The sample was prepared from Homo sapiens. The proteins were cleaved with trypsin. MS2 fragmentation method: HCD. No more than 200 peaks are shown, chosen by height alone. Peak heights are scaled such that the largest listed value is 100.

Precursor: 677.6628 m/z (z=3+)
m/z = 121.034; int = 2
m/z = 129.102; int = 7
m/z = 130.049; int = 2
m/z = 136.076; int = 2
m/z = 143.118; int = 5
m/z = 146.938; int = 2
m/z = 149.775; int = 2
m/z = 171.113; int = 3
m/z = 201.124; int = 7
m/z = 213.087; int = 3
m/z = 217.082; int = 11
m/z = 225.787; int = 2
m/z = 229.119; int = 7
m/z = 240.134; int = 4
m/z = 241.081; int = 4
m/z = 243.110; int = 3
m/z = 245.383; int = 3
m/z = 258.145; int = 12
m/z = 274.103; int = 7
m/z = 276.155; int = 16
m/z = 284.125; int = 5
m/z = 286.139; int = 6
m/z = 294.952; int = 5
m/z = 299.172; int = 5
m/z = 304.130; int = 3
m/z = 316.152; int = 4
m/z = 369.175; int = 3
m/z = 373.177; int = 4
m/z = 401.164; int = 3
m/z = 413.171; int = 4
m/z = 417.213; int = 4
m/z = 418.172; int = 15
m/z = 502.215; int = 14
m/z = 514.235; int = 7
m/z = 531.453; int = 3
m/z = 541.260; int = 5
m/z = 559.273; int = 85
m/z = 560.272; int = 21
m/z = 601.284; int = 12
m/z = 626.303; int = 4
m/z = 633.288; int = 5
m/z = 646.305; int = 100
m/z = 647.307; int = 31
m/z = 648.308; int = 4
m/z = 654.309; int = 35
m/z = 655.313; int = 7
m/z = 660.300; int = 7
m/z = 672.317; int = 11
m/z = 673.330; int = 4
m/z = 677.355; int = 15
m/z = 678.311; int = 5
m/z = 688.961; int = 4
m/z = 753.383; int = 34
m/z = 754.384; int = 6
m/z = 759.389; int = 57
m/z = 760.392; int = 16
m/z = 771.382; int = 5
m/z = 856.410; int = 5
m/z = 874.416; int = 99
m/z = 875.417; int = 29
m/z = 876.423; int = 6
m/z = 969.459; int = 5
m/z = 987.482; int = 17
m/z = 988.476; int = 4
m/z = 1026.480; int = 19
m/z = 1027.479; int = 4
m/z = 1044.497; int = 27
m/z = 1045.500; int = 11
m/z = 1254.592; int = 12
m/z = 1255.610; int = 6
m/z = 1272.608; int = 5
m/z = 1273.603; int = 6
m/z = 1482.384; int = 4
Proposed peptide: EEEKGVVTN(deam)GLDLSPADEK
Confidence: 0.99
Modifications: deamidation on N9
Molecular formula: C85H139N21O36
Theoretical neutral mass: 2029.9692 Da
Mass error: -1.3 ppm
Matched intensity: 83%
Bonds covered: 9 of 18
Source protein: Neurofilament medium polypeptide (NEFM, P07197)
Measured neutral mass: 2029.967 Da
Fragment matches: 276.16: y2, 559.27: y5, 646.31: y6, 759.39: y7, 874.42: y8, 672.32: b6, 771.38: b7, 987.48: b9, 1044.50: b10, 1272.61: b12, 129.10: y1-18, 258.15: y2-18, 373.18: y3-18, 541.26: y5-18, 856.41: y8-18, 241.08: b2-18, 654.31: b6-18, 753.38: b7-18, 969.46: b9-18, 1026.48: b10-18, 514.24: b10-17^2, 1254.59: b12-18, 143.12: int(GL-28), 171.11: int(GL), 201.12: int(VT), 217.08: int(TN(deam)), 229.12: int(LD), 274.10: int(TN(deam)G), 284.13: int(PAD), 286.14: int(N(deam)GL), 316.15: int(VTN(deam)), 401.16: int(N(deam)GLD), 560.27: y5 M+1, 647.31: y6 M+1, 648.31: y6 M+2, 655.31: b6-18 M+1, 754.38: b7-18 M+1, 760.39: y7 M+1, 875.42: y8 M+1, 876.42: y8 M+2, 1027.48: b10-18 M+1, 1045.50: b10 M+1, 1273.60: b12 M+1